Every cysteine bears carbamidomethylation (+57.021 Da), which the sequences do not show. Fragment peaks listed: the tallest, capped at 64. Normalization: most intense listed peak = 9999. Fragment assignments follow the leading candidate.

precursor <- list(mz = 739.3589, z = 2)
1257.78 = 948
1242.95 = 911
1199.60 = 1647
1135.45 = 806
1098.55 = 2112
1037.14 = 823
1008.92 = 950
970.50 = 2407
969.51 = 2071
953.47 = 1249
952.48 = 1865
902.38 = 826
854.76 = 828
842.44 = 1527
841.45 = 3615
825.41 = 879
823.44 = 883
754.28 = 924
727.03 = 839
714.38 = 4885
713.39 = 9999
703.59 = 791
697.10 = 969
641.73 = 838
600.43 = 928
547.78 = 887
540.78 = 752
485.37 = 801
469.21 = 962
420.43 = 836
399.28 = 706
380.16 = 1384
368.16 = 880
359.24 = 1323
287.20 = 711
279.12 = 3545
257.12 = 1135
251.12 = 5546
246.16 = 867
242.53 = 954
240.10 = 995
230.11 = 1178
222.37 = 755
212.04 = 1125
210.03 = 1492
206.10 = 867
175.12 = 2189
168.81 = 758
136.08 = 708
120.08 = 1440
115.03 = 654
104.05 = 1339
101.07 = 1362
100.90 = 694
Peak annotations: 175.12 y1, 246.16 y2, 359.24 y3, 714.38 y6, 842.44 y7, 970.50 y8, 1098.55 y9, 1199.60 y10, 279.12 b2, 380.16 b3, 825.41 y7-NH3, 952.48 y8-H2O, 953.47 y8-NH3, 540.78 y9-H2O(2+), 251.12 a2, 230.11 int(TQ), 257.12 int(QQ), 101.07 immonium Q, 104.05 immonium M, 120.08 immonium F
First choice: MFTQQQPQ[Deamidated]ELAR (prob. 45%); or MFTQQ[Deamidated]QPQELAR (prob. 15%); or MFTQQQ[Deamidated]PQELAR (prob. 15%); or MFTQ[Deamidated]QQPQELAR (prob. 15%)
The site of the modification is ambiguous.
Observed mass: 1476.703 Da

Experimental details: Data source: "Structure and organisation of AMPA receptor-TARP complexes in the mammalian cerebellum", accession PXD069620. Source species: Sus scrofa domesticus. Peptides were produced with trypsin as the protease. Recorded with HCD fragmentation (instrument: Q Exactive Plus).